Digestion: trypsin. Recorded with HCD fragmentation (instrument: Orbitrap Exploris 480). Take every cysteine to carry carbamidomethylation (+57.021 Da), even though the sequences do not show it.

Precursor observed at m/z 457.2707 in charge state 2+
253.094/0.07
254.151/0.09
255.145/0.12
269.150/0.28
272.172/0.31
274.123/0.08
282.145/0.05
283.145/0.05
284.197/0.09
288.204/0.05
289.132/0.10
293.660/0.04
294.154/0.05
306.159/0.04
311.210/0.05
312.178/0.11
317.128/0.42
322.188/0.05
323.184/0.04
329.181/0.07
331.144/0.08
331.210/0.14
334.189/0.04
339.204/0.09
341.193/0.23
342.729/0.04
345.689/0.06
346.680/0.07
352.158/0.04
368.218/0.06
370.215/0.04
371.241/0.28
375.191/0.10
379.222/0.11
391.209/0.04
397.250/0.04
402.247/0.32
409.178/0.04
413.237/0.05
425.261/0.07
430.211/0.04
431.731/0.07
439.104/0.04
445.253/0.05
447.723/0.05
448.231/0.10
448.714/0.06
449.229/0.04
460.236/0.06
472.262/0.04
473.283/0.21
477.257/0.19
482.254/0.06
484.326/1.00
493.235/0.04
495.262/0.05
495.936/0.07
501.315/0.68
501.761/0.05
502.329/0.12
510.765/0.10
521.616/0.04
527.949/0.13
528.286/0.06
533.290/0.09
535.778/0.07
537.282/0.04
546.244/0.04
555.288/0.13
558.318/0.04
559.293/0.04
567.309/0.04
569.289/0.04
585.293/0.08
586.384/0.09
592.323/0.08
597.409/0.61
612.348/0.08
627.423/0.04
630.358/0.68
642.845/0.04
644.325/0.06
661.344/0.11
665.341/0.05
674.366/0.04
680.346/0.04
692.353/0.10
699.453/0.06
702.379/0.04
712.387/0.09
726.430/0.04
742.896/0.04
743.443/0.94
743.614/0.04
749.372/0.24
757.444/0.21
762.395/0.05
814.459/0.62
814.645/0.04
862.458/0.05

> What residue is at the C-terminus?
That is arginine (R).

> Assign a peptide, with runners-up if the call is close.
* VGCIIVPR	fairly confident

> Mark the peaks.
255.145 [y2-NH3], 272.172 [y2], 289.132 [a3], 317.128 [b3], 331.144 [internal GCI], 371.241 [y3], 379.222 [y6 2+], 430.211 [b4], 484.326 [y4], 597.409 [y5], 757.444 [y6], 814.459 [y7]
Probably mixed in: AVLEVAGVR (2+, m/z 457.28): 284.197 [b3], 331.210 [y3], 402.247 [y4], 413.237 [b4], 501.315 [y5], 630.358 [y6], 743.443 [y7]